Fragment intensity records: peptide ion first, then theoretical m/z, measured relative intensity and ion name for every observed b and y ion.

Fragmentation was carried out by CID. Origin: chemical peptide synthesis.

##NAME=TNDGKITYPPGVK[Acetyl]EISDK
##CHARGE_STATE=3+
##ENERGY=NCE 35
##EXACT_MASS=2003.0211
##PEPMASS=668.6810
Peak m/z & RelativeIntensity & assignment \\
349.172 & 30 & y_3 \\
430.740 & 10 & y_7^2 \\
447.222 & 10 & b_8^2 \\
462.256 & 10 & y_4 \\
495.748 & 70 & b_9^2 \\
507.777 & 20 & y_9^2 \\
544.275 & 10 & b_10^2 \\
556.303 & 999 & y_10^2 \\
572.785 & 20 & b_11^2 \\
591.298 & 30 & y_5 \\
622.320 & 40 & b_12^2 \\
629.325 & 20 & b_6 \\
637.835 & 40 & y_11^2 \\
707.372 & 20 & b_13^2 \\
730.373 & 30 & b_7 \\
744.901 & 10 & y_13^2 \\
761.404 & 60 & y_6 \\
771.894 & 20 & b_14^2 \\
828.436 & 30 & b_15^2 \\
837.459 & 40 & y_15^2 \\
860.472 & 60 & y_7 \\
871.952 & 30 & b_16^2 \\
893.436 & 380 & b_8 \\
894.973 & 190 & y_16^2 \\
917.494 & 50 & y_8 \\
929.465 & 20 & b_17^2 \\
1014.547 & 170 & y_9 \\
1111.599 & 50 & y_10 \\

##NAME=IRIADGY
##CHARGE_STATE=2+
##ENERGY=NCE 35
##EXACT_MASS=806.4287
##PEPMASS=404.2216
Peak m/z & RelativeIntensity & assignment \\
182.081 & 679 & y_1 \\
239.103 & 470 & y_2 \\
270.192 & 490 & b_2 \\
313.685 & 40 & b_6^2 \\
347.680 & 10 & y_6^2 \\
354.130 & 320 & y_3 \\
383.277 & 150 & b_3 \\
425.167 & 40 & y_4 \\
454.314 & 799 & b_4 \\
538.251 & 490 & y_5 \\
569.341 & 669 & b_5 \\
626.362 & 999 & b_6 \\
694.352 & 50 & y_6 \\

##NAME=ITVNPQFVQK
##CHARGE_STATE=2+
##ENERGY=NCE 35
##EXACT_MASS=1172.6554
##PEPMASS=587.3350
Peak m/z & RelativeIntensity & assignment \\
215.139 & 150 & b_2 \\
275.171 & 50 & y_2 \\
314.207 & 20 & b_3 \\
374.240 & 160 & y_3 \\
428.250 & 280 & b_4 \\
430.735 & 60 & y_7^2 \\
480.269 & 240 & y_8^2 \\
521.308 & 100 & y_4 \\
525.303 & 20 & b_5 \\
530.793 & 90 & y_9^2 \\
649.367 & 30 & y_5 \\
653.362 & 30 & b_6 \\
746.420 & 999 & y_6 \\
800.430 & 30 & b_7 \\
860.462 & 549 & y_7 \\
899.499 & 30 & b_8 \\
959.531 & 410 & y_8 \\
1027.557 & 60 & b_9 \\
1060.579 & 30 & y_9 \\

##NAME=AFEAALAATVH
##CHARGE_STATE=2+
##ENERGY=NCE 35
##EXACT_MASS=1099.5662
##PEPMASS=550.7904
Peak m/z & RelativeIntensity & assignment \\
156.077 & 20 & y_1 \\
219.113 & 180 & b_2 \\
255.145 & 80 & y_2 \\
348.155 & 150 & b_3 \\
356.193 & 619 & y_3 \\
419.193 & 250 & b_4 \\
427.230 & 959 & y_4 \\
441.738 & 110 & y_9^2 \\
490.230 & 480 & b_5 \\
498.267 & 959 & y_5 \\
515.272 & 70 & y_10^2 \\
603.314 & 759 & b_6 \\
611.351 & 669 & y_6 \\
674.351 & 999 & b_7 \\
682.388 & 380 & y_7 \\
745.388 & 689 & b_8 \\
753.425 & 370 & y_8 \\
846.436 & 130 & b_9 \\
882.468 & 360 & y_9 \\
945.504 & 40 & b_10 \\

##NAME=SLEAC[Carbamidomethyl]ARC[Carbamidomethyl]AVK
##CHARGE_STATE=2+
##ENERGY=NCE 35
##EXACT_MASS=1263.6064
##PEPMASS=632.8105
Peak m/z & RelativeIntensity & assignment \\
201.123 & 110 & b_2 \\
246.181 & 70 & y_2 \\
317.218 & 20 & y_3 \\
330.166 & 90 & b_3 \\
394.690 & 10 & b_7^2 \\
401.203 & 60 & b_4 \\
432.713 & 50 & y_7^2 \\
468.231 & 579 & y_8^2 \\
474.705 & 50 & b_8^2 \\
477.249 & 100 & y_4 \\
510.223 & 180 & b_9^2 \\
532.752 & 609 & y_9^2 \\
559.758 & 50 & b_10^2 \\
561.234 & 30 & b_5 \\
589.294 & 130 & y_10^2 \\
704.387 & 180 & y_6 \\
788.372 & 130 & b_7 \\
864.418 & 330 & y_7 \\
935.455 & 320 & y_8 \\
948.403 & 60 & b_8 \\
1019.440 & 460 & b_9 \\
1064.498 & 190 & y_9 \\
1118.508 & 999 & b_10 \\

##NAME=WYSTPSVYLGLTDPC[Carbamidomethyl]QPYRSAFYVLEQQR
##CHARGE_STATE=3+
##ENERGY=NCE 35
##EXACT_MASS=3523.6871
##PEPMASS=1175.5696
Peak m/z & RelativeIntensity & assignment \\
350.150 & 20 & b_2 \\
437.182 & 10 & b_3 \\
538.230 & 10 & b_4 \\
560.279 & 10 & y_4 \\
673.363 & 10 & y_5 \\
698.870 & 10 & y_11^2 \\
772.431 & 20 & y_6 \\
821.383 & 10 & b_7 \\
828.928 & 80 & y_13^2 \\
892.958 & 20 & y_14^2 \\
935.495 & 20 & y_7 \\
984.446 & 20 & b_8 \\
1021.499 & 969 & y_16^2 \\
1079.013 & 150 & y_17^2 \\
1082.563 & 30 & y_8 \\
1097.530 & 20 & b_9 \\
1129.537 & 210 & y_18^2 \\
1143.038 & 10 & b_19^2 \\
1153.600 & 30 & y_9 \\
1154.552 & 20 & b_10 \\
1186.554 & 30 & b_20^2 \\
1214.589 & 400 & y_20^2 \\
1267.636 & 10 & b_11 \\
1271.131 & 210 & y_21^2 \\
1352.663 & 460 & y_22^2 \\
1402.197 & 50 & y_23^2 \\
1445.713 & 50 & y_24^2 \\
1483.710 & 90 & b_13 \\
1494.240 & 999 & y_25^2 \\
1544.763 & 100 & y_26^2 \\
1588.280 & 370 & y_27^2 \\
1669.811 & 30 & y_28^2 \\

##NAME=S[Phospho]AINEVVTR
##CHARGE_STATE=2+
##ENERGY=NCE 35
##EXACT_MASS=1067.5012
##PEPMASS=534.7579
Peak m/z & RelativeIntensity & assignment \\
175.119 & 70 & y_1 \\
239.043 & 30 & b_2 \\
276.167 & 400 & y_2 \\
352.127 & 619 & b_3 \\
359.198 & 30 & y_6^2 \\
375.235 & 460 & y_3 \\
415.740 & 80 & y_7^2 \\
466.170 & 70 & b_4 \\
474.303 & 320 & y_4 \\
595.212 & 180 & b_5 \\
603.346 & 190 & y_5 \\
694.281 & 110 & b_6 \\
717.389 & 999 & y_6 \\
793.349 & 150 & b_7 \\
830.473 & 70 & y_7 \\
894.397 & 30 & b_8 \\